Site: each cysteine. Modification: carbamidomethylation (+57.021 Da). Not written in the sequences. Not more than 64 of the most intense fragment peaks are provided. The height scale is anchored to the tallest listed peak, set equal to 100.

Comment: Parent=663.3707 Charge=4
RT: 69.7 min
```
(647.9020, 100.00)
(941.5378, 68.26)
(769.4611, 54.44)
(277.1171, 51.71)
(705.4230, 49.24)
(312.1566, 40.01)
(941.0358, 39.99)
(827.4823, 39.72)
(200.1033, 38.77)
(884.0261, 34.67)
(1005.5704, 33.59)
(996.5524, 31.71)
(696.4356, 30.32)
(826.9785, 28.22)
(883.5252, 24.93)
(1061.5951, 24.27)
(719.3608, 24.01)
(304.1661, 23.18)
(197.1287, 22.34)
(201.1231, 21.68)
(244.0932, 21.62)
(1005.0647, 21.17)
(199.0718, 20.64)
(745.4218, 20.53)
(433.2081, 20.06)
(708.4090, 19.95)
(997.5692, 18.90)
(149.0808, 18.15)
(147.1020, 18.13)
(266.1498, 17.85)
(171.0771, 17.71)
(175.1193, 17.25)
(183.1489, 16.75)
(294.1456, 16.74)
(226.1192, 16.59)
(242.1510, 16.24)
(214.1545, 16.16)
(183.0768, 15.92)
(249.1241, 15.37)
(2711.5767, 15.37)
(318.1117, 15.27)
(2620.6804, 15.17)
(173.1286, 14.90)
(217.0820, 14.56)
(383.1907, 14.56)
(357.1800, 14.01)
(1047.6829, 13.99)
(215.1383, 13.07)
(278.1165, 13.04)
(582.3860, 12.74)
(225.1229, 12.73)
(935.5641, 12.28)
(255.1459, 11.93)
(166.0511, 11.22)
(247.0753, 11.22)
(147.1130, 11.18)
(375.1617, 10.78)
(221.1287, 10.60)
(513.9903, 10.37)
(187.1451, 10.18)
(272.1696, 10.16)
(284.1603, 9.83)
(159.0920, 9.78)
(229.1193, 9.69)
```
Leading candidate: ESIAQIQDLDKDMVLVRPIITPR
Certainty: 99%
Mods: none; Theoretical neutral mass: 2649.4524 Da; Error: +0.5 ppm; Matched intensity: 52%; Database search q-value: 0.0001; From protein: Probable guanine deaminase (MMYC01_208576, A0A175W233); Residues: 193-215; Species: Madurella mycetomatis; Precursor neutral mass: 2649.454 Da; Order not fixed by the main ion series: E1-S2, I3-Q5, V14-R17, P18-T21
Fragment annotation: 175.1193 = y1; 199.0718 = b2-18; 217.0820 = b2; 255.1459 = y2-17; 272.1696 = y2; 312.1566 = b3-18; 357.1800 = int(IQD); 383.1907 = b4-18; 582.3860 = y10^2+; 647.9020 = y11^2+; 696.4356 = y6; 705.4230 = y12^2+; 769.4611 = y13^2+; 826.9785 = y14^2+; 827.4823 = y14^2+ M+1; 883.5252 = y15^2+; 884.0261 = y15^2+ M+1; 941.0358 = y16^2+; 941.5378 = y16^2+ M+1; 996.5524 = y17-17^2+; 1005.0647 = y17^2+; 1005.5704 = y17^2+ M+1; 1047.6829 = y9-17; 1061.5951 = y18^2+

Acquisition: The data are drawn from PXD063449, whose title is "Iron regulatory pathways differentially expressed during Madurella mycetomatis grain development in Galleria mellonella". Origin (species): Madurella mycetomatis. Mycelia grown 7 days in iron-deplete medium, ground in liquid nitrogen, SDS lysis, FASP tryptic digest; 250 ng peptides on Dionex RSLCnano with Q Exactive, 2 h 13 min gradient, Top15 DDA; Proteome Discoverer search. Conditions of this sample: strain: MM55; material: mycelia; treatment: iron limitation; time: 7 days; medium: iron-deplete yeast nitrogen base with glucose and glutamine, pH 6.5; extract: SDS lysate, FASP tryptic digest. Digestion: trypsin. These are HCD spectra acquired on Q Exactive.